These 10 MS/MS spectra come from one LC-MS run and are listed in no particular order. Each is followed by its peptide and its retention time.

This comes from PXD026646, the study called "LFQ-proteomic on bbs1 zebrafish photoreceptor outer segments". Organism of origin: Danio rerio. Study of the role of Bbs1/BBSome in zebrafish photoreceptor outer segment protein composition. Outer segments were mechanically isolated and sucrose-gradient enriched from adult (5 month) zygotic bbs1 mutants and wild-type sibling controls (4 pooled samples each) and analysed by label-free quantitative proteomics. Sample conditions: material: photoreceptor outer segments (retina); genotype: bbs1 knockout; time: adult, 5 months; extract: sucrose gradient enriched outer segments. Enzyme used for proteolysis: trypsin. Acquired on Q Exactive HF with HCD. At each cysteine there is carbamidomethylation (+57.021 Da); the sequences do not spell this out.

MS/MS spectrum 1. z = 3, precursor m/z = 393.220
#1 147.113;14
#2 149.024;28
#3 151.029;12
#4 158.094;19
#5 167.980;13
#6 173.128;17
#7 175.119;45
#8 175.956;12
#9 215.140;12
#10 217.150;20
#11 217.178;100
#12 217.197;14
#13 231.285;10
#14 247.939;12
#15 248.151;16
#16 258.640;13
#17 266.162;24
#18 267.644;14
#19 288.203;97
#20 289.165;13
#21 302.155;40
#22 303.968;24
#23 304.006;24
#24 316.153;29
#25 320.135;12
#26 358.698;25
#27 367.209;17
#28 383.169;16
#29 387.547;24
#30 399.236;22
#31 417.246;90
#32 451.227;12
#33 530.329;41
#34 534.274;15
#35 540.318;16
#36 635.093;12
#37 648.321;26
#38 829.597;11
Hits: {"HKPGGGNIEIR": "99%"}
Peak labels:
175.119 y1 +R
288.203 y2 +I
417.246 y3 +E
530.329 y4 +I
266.162 b2 +HK
534.274 b6
267.644 b6(2+)
648.321 b7 +N
158.094 y1-NH3
399.236 y3-H2O
248.151 b2-H2O
258.640 b6-H2O(2+)
316.153 b7-NH3(2+)
387.547 precursor-NH3(3+)
383.169 int(PGGGN)
RT (min): 20.3

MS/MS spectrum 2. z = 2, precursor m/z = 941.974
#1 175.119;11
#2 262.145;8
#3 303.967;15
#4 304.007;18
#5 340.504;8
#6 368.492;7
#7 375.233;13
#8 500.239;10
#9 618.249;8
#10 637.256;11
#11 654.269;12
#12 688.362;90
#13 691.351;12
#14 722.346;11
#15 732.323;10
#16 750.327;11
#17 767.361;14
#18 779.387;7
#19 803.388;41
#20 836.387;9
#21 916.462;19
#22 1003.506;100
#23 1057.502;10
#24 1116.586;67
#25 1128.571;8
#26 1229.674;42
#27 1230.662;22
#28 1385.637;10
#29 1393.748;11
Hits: {"STTSNYLISIDPTDLSR": "99%"}
Peak labels:
175.119 y1 +R
375.233 y3 +LS
688.362 y6 +PTD
803.388 y7 +D
916.462 y8 +I
1003.506 y9 +S
1116.586 y10 +I
1229.674 y11 +L
654.269 b6
767.361 b7 +L
750.327 b7-NH3
RT (min): 85.3

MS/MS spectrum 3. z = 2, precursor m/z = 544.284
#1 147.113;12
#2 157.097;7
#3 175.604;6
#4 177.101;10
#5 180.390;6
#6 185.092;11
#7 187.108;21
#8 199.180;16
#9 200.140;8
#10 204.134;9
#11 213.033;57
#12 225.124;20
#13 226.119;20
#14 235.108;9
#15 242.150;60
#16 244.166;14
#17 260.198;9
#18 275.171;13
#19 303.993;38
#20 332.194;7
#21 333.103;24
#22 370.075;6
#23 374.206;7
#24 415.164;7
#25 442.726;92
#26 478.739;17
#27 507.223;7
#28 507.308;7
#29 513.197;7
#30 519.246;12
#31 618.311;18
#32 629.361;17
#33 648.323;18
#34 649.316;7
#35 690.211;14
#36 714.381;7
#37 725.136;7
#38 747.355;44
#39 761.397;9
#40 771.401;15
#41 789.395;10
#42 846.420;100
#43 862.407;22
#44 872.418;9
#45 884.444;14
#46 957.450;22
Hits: {"LQVEVDEAGK": "99%"}
Peak labels:
147.113 y1 +K
204.134 y2 +G
275.171 y3 +A
519.246 y5 +DE
618.311 y6 +V
747.355 y7 +E
846.420 y8 +V
242.150 b2 +LQ
884.444 b8
187.108 y2-NH3
957.450 y9-NH3
478.739 y9-H2O(2+)
225.124 b2-NH3
RT (min): 35.0

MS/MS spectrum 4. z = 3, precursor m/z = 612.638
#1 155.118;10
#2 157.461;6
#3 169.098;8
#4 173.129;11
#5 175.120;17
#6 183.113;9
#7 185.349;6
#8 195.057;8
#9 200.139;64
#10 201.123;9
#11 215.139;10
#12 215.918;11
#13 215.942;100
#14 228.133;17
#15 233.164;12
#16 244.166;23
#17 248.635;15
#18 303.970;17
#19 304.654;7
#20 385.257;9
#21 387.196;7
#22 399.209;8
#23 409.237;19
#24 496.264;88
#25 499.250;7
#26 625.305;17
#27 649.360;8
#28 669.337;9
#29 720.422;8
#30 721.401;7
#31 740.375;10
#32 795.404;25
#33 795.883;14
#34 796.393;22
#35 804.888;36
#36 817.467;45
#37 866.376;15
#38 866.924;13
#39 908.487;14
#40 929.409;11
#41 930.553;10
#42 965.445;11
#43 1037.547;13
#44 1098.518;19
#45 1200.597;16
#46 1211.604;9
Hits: {"NLEAAHYELGLEPSHR": "99%"}
Peak labels:
175.120 y1 +R
399.209 y3 +SH
496.264 y4 +P
248.635 y4(2+)
625.305 y5 +E
795.404 y7 +GL
908.487 y8 +L
1037.547 y9 +E
1200.597 y10 +Y
669.337 y11(2+) +H
740.375 y13(2+) +AA
804.888 y14(2+) +E
228.133 b2 +NL
499.250 b5 +EAA
1098.518 b10
1211.604 b11 +L
795.883 y14-H2O(2+)
796.393 y14-NH3(2+)
200.139 a2
RT (min): 52.5

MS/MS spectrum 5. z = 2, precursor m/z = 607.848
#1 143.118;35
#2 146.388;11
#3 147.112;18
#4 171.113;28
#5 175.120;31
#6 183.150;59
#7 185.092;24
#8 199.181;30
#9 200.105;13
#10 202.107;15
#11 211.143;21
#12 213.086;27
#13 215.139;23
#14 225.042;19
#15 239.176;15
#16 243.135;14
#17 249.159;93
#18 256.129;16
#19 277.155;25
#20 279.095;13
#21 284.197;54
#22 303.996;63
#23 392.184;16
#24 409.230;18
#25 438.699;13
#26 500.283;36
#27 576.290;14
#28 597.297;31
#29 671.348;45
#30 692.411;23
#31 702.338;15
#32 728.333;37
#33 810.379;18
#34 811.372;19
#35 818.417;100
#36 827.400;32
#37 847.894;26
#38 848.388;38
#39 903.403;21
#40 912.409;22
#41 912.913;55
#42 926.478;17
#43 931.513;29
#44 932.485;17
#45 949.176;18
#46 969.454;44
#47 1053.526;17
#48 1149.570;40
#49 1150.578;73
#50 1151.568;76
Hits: {"GILLFGNPQQK": "99%"}
Peak labels:
147.112 y1 +K
500.283 y4 +PQQ
671.348 y6 +GN
818.417 y7 +F
171.113 b2 +GI
284.197 b3 +L
597.297 y5-NH3
143.118 a2
RT (min): 75.7

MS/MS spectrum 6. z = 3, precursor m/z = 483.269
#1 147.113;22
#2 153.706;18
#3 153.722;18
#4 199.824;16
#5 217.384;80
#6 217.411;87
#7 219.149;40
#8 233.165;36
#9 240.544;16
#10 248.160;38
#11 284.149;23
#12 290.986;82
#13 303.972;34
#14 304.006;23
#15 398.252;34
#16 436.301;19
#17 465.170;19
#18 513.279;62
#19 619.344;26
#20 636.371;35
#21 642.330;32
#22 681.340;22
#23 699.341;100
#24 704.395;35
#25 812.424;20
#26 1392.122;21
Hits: {"RLQDEGLQFITK": "99%"}
Peak labels:
147.113 y1 +K
248.160 y2 +T
636.371 y5 +QFI
398.252 b3 +RLQ
513.279 b4 +D
642.330 b5 +E
699.341 b6 +G
812.424 b7 +L
619.344 y5-NH3
681.340 b6-H2O
RT (min): 62.0

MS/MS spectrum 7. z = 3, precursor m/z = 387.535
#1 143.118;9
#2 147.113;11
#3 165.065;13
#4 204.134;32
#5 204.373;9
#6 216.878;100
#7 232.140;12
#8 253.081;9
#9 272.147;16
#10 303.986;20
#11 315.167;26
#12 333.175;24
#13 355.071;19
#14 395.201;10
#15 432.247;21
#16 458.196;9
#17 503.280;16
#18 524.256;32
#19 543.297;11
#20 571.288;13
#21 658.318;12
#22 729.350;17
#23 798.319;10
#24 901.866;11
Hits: {"LDRDASAVEGK": "99%"}
Peak labels:
147.113 y1 +K
204.134 y2 +G
333.175 y3 +E
432.247 y4 +V
503.280 y5 +A
524.256 y10(2+)
571.288 b5
658.318 b6 +S
729.350 b7 +A
315.167 y3-H2O
458.196 int(DRDA)
RT (min): 18.5

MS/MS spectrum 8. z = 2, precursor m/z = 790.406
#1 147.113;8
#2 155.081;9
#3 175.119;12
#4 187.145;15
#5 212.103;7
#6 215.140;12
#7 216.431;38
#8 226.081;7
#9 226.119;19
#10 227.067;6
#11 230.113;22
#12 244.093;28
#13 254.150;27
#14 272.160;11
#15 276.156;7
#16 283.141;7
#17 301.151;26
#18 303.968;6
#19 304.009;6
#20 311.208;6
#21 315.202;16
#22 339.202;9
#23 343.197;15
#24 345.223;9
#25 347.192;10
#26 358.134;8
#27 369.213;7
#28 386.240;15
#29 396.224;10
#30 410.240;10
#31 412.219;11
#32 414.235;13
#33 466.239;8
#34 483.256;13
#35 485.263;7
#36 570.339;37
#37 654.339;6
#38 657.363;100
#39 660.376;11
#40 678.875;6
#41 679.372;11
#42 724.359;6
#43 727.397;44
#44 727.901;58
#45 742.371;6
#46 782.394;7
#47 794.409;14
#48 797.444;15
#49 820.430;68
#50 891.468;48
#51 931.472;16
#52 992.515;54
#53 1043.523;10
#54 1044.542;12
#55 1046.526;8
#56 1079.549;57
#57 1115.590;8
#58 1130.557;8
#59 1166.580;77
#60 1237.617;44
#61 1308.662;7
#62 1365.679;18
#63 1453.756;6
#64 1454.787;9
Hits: {"LTGAASSTAYSPQGLR": "99%"}
Peak labels:
175.119 y1 +R
345.223 y3 +GL
570.339 y5 +PQ
657.363 y6 +S
820.430 y7 +Y
891.468 y8 +A
992.515 y9 +T
1079.549 y10 +S
1166.580 y11 +S
1237.617 y12 +A
1308.662 y13 +A
1365.679 y14 +G
215.140 b2 +LT
272.160 b3 +G
343.197 b4 +A
414.235 b5 +A
254.150 b3-H2O
396.224 b5-H2O
483.256 b6-H2O
742.371 b9-H2O
187.145 a2
315.202 a4
386.240 a5
212.103 int(TGA-H2O)
226.119 int(PQ)
230.113 int(TGA)
283.141 int(PQG)
301.151 int(TGAA)
RT (min): 42.1

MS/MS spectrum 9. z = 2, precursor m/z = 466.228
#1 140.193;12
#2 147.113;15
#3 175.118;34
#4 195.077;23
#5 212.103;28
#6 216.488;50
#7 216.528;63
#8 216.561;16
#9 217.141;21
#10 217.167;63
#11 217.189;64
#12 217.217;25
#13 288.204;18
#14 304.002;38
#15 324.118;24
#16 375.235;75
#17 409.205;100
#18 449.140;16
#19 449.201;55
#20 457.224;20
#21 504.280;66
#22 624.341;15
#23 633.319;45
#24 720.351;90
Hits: {"NPSEESIR": "99%"}
Peak labels:
175.118 y1 +R
288.204 y2 +I
375.235 y3 +S
504.280 y4 +E
633.319 y5 +E
720.351 y6 +S
409.205 y7(2+) +P
212.103 b2 +NP
195.077 b2-NH3
457.224 precursor-H2O(2+)
RT (min): 19.4

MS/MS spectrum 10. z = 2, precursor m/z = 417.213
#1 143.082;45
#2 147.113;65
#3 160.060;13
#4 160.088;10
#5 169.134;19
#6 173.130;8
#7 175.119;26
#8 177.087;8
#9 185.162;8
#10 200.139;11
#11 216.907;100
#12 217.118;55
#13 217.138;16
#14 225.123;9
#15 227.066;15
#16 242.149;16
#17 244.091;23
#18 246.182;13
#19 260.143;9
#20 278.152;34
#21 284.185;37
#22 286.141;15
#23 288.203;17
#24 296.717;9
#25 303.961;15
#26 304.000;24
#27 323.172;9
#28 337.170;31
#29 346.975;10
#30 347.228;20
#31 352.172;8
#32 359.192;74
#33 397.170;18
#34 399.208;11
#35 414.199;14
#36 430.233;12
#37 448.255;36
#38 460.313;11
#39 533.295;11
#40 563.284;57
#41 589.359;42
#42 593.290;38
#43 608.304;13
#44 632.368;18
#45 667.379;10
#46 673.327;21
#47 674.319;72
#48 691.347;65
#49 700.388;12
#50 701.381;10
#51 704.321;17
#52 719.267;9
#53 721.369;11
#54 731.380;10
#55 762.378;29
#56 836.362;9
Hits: {"AAQDGLMK": "99%"}
Peak labels:
147.113 y1 +K
278.152 y2 +M
448.255 y4 +GL
563.284 y5 +D
691.347 y6 +Q
762.378 y7 +A
143.082 b2 +AA
260.143 y2-H2O
673.327 y6-H2O
674.319 y6-NH3
337.170 y6-H2O(2+)
286.141 int(DGL)
414.199 int(QDGL)
RT (min): 24.1